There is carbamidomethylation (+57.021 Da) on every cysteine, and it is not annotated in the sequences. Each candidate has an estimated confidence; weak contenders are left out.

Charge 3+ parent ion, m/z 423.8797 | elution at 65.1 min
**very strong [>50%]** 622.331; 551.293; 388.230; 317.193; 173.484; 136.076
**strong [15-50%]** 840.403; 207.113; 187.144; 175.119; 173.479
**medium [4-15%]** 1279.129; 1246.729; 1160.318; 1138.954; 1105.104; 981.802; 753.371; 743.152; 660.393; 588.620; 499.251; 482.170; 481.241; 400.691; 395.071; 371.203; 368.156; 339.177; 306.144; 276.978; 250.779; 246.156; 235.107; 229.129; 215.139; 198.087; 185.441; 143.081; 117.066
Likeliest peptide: GSATLSMAYAAAR, 99%
Mods: none | Formula: C53H88N16O18S | Matched intensity: 72% | Cleavages seen: 8 of 12 | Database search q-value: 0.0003 | Neutral mass: 1268.617 Da | Order not fixed by the main ion series: G1-L5
Interpreted peaks: 117.066: a2 | 136.076: imm. Y | 143.081: int. AA | 175.119: y1 | 187.144: int. TL-CO | 198.087: b3-H2O | 207.113: int. AY-CO | 215.139: int. TL | 229.129: y2-NH3 | 235.107: int. AY | 246.156: y2 | 306.144: int. AYA | 317.193: y3 | 371.203: y4-NH3 | 388.230: y4 | 499.251: b6-H2O | 551.293: y5 | 622.331: y6 | 753.371: y7 | 840.403: y8

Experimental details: Biological source: Chlamydomonas reinhardtii. Experimental condition: material: soluble secretome of mating gametes; extract: SDS-PAGE gel slice, tryptic digest. Proteins were cut into peptides with trypsin. Tandem mass spectra were obtained on Orbitrap Fusion by means of HCD fragmentation.